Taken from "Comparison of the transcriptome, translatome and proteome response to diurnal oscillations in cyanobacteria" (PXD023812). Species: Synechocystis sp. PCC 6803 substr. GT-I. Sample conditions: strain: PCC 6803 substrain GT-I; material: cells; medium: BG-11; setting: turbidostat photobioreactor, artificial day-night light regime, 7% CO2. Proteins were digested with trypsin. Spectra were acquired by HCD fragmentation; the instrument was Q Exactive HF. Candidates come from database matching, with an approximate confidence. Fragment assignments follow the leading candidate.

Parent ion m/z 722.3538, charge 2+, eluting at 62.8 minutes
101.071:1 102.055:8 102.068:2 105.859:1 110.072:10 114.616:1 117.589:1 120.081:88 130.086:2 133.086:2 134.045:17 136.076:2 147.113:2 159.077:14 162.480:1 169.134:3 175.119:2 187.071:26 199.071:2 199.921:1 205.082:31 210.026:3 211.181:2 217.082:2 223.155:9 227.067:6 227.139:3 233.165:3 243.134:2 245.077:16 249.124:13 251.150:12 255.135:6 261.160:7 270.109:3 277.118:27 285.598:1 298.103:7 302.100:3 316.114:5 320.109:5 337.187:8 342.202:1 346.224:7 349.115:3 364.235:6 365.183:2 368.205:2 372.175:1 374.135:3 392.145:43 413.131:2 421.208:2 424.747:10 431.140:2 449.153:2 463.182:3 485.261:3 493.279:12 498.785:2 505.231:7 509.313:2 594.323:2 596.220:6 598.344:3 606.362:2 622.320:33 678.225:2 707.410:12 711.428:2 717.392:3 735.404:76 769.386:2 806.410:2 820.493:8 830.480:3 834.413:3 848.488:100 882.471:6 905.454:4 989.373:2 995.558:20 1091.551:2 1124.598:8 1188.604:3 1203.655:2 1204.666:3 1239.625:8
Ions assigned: 134.045 y1 +D | 205.082 y2 +A | 320.109 y3 +D | 449.153 y4 +E | 596.220 y5 +F | 251.150 b2 +HI | 364.235 b3 +L | 493.279 b4 +E | 622.320 b5 +E | 735.404 b6 +L | 368.205 b6^2 | 848.488 b7 +L | 424.747 b7^2 | 995.558 b8 +F | 1124.598 b9 +E | 1239.625 b10 +D | 187.071 y2-H2O | 302.100 y3-H2O | 431.140 y4-H2O | 346.224 b3-H2O | 717.392 b6-H2O | 830.480 b7-H2O | 223.155 a2 | 594.323 a5 | 707.410 a6 | 820.493 a7 | 217.082 int. ED-CO | 227.067 int. ED-H2O | 233.165 int. LF-CO | 243.134 int. LE | 245.077 int. ED | 249.124 int. FE-CO | 261.160 int. LF | 277.118 int. FE | 298.103 int. EDA-H2O | 316.114 int. EDA | 372.175 int. LEE | 374.135 int. FED-H2O | 392.145 int. FED | 463.182 int. FEDA | 485.261 int. ILEE | 505.231 int. LFED | 102.055 imm. E | 110.072 imm. H | 120.081 imm. F
Assignment: HILEELLFEDAD
Conf.: very strong, 99%
Mass error: +0.1 ppm
Intensity explained: 86%